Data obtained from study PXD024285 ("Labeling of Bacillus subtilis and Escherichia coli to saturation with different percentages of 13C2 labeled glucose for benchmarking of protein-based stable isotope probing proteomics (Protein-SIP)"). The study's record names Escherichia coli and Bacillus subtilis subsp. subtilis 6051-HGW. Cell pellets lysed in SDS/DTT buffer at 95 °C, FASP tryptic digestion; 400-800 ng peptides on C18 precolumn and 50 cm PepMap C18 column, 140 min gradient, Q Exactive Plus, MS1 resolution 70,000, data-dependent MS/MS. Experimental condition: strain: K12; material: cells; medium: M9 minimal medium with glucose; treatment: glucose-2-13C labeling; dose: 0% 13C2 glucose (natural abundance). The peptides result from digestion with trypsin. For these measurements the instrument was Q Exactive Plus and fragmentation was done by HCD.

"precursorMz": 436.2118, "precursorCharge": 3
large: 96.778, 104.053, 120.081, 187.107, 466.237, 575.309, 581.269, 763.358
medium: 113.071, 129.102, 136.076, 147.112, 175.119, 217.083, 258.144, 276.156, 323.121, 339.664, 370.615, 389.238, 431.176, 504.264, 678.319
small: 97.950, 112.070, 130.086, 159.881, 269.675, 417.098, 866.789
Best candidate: DVDTLGMADIEK (confidence 0.99)
PTMs: none; Formula: C54H91N13O22S; Share of listed intensity explained: 38%; Species: Escherichia coli; Precursor neutral mass: 1305.614 Da; Order taken from the database: D1-T4, G6-A8
Peak labels: 147.112 y1; 276.156 y2; 389.238 y3; 504.264 y4; 763.358 y7; 431.176 b4; 129.102 y1-H2O; 130.086 y1-NH3; 258.144 y2-H2O; 187.107 a2; 217.083 internal-DT; 104.053 imm. M